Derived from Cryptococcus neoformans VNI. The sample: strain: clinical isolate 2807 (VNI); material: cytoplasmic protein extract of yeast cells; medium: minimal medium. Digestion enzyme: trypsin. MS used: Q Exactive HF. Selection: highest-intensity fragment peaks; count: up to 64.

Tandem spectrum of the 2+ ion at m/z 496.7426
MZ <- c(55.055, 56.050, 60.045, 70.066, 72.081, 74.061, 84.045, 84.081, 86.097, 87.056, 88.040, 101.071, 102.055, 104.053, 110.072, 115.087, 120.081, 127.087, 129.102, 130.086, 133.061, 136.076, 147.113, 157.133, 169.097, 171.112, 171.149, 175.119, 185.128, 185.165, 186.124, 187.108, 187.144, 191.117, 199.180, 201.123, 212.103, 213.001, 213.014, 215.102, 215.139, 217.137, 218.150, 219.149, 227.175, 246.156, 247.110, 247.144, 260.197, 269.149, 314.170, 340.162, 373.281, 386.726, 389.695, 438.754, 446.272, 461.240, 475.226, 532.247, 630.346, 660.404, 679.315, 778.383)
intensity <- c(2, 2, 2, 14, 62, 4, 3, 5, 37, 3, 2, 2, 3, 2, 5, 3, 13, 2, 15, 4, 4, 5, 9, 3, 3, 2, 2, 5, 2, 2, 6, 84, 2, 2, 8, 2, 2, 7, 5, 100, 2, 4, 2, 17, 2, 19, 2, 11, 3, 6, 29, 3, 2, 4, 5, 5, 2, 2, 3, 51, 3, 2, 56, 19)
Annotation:
72.081: immonium V
87.056: immonium N
88.040: a1
120.081: immonium F
175.119: y1
187.108: a2
215.102: b2
219.149: internal-VF-CO
246.156: y2
247.144: internal-VF
314.170: b3
340.162: y6++
389.695: y7++
461.240: b4
475.226: y4
532.247: y5
679.315: y6
778.383: y7
Candidate peptides: {"DVVFGNDAR": 0.99}
Mass error: -1.7 ppm
Bonds covered: 6 of 8
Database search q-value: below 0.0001
Order not fixed by the main ion series: D1-V2, N6-D7